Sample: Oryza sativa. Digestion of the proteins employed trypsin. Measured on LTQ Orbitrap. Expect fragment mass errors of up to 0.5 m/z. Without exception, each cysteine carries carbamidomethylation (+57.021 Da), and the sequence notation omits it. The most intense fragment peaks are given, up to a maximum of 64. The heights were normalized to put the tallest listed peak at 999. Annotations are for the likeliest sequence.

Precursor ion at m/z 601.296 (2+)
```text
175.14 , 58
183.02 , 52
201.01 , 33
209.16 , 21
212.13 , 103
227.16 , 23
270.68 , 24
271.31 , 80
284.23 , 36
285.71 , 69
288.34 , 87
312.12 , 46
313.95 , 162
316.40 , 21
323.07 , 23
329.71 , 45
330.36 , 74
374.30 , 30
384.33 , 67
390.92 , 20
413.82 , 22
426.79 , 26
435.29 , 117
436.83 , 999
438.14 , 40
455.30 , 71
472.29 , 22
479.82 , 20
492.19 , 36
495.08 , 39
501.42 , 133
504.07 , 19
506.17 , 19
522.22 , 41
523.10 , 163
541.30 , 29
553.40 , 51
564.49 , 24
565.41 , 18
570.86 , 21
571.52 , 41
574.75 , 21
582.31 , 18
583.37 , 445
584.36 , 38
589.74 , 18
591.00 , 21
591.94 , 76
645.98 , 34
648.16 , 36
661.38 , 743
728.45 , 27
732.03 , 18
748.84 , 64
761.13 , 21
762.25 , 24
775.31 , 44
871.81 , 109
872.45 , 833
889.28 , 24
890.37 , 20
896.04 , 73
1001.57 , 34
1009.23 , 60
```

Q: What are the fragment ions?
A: 175.14 y1 +R, 288.34 y2 +L, 435.29 y3 +F, 661.38 y5 +PE, 872.45 y7 +PN, 436.83 y7^2+, 1001.57 y8 +E, 501.42 y8^2+, 201.01 b2 +EA, 541.30 b5 +EPN, 183.02 b2-H2O, 312.12 b3-H2O, 523.10 b5-H2O

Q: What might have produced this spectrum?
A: EAEPNPEFLR (firm)